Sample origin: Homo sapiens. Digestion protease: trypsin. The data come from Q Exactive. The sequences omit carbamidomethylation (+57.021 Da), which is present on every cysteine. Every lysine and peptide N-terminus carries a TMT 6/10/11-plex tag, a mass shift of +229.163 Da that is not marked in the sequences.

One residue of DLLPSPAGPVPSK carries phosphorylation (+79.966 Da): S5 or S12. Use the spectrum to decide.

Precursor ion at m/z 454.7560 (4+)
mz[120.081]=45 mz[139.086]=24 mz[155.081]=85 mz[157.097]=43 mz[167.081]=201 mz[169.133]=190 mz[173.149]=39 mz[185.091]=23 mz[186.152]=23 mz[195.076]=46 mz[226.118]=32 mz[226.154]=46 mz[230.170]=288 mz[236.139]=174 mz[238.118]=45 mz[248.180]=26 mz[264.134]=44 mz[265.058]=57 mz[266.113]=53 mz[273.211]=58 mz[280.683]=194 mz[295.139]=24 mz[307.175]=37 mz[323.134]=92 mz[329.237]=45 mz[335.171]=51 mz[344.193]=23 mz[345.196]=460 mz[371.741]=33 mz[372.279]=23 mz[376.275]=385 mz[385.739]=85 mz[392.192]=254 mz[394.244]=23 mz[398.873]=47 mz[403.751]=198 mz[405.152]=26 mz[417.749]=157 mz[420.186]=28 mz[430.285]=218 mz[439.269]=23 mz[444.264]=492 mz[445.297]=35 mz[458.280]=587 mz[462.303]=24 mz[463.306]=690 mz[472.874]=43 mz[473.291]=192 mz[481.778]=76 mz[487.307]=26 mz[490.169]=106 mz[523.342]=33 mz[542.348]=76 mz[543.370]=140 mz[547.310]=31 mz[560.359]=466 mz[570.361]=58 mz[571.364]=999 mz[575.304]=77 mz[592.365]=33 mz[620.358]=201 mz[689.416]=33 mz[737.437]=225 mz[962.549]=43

The position is S5, as in DLLPS[Phospho]PAGPVPSK. When tested against y3²⁺ at 280.683, y2 at 463.306 and y3 at 560.359, the placement at S5 holds and the placement at S12 does not.

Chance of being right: 99%
Assigned peaks: b3 (571.364); y2 (463.306); b2 (458.280); y3 (560.359); b1 (345.196); y1 (376.275); cleaved tag (230.170); b5-H3PO4 (737.437); a2 (430.285); int PS-H2O (167.081); y3²⁺ (280.683); a3 (543.370); int PS[Phospho]PAG (490.169); int GP (155.081); y3-H2O (542.348); int PS[Phospho] (265.058); b8-H3PO4 (962.549); int PS-CO (157.097); y2-H2O (445.297); int PAG (226.118); int PS (185.091)